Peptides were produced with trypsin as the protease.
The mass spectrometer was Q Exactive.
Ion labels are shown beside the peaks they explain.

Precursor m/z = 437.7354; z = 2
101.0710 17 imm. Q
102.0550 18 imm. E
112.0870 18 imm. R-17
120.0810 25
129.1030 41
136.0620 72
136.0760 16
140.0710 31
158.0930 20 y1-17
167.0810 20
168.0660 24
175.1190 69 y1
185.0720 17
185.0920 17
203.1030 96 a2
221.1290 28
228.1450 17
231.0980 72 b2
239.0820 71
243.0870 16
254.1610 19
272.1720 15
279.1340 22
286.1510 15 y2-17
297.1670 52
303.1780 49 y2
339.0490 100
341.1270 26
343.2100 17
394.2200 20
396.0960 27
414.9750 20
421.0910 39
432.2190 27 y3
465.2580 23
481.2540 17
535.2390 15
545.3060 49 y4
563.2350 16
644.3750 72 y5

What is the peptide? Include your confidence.
TEVLEQR
How sure: secure
Could also be: -

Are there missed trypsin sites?
None were missed.